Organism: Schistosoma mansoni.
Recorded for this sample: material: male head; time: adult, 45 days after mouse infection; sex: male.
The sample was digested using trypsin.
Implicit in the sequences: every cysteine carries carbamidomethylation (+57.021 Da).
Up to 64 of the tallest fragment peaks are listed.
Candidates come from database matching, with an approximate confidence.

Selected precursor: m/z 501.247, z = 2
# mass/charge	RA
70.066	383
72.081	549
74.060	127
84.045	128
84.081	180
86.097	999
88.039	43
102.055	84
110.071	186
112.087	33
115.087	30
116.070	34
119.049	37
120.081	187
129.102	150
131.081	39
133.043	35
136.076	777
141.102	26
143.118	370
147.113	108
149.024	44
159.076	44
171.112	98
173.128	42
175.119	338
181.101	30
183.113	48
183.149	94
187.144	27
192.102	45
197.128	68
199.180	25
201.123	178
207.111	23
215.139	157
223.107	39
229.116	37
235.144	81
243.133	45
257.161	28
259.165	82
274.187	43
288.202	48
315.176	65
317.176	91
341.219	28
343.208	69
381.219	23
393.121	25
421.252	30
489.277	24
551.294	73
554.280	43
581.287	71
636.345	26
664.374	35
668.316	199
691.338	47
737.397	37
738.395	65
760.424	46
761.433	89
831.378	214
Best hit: AVYSCFVR
How sure: near certain, 99%
Alternative assignments: none
PTMs: only the fixed ones; Source protein: Basigin (A0A5K4F2R6); Protein positions: 335-342; Protein's organism: Schistosoma mansoni; Measured neutral mass: 1000.479 Da; Order not fixed by the main ion series: A1-V2
Ion assignments:
mz,ion
72.081,imm(V)
112.087,imm(R-NH3)
120.081,imm(F)
133.043,imm(C(cam))
136.076,imm(Y)
143.118,a2
171.112,b2
175.119,y1
257.161,y2-NH3
274.187,y2
421.252,y3
581.287,y4
668.316,y5
831.378,y6